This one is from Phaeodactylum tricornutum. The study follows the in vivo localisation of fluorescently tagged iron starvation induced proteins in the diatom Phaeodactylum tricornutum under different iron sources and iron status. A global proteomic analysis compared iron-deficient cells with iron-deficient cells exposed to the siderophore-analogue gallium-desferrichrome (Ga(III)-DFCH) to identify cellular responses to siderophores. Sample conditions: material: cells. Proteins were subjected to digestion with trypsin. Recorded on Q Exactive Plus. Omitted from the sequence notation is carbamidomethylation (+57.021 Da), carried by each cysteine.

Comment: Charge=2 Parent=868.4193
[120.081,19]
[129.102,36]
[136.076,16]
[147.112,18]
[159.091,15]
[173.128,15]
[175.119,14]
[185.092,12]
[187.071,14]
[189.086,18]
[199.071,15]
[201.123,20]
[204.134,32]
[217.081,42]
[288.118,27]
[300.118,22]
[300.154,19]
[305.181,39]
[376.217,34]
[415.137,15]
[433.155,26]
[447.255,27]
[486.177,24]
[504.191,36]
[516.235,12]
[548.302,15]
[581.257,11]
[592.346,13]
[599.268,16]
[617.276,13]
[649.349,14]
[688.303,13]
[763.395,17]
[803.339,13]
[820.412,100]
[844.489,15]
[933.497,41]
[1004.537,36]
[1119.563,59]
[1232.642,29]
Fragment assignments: 147.112 y1 | 204.134 y2 | 305.181 y3 | 376.217 y4 | 447.255 y5 | 548.302 y6 | 649.349 y7 | 763.395 y8 | 820.412 y9 | 933.497 y10 | 1004.537 y11 | 1119.563 y12 | 1232.642 y13 | 217.081 b2 | 433.155 b4 | 504.191 b5 | 617.276 b6 | 803.339 b8 | 129.102 y1-H2O | 199.071 b2-H2O | 300.118 b3-H2O | 486.177 b5-H2O | 599.268 b6-H2O | 189.086 a2 | 187.071 int DA | 288.118 int TDA | 300.154 int DAL
Peptide matches:
  DTTDALDALGNTTAATGK (99%)
Formula: C70H118N20O31
Mass error: -1.8 ppm
Cleavages seen: 15 of 17
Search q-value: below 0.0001
Species: Phaeodactylum tricornutum
Neutral mass: 1734.824 Da
Order not fixed by the main ion series: D1-T2, T3-D4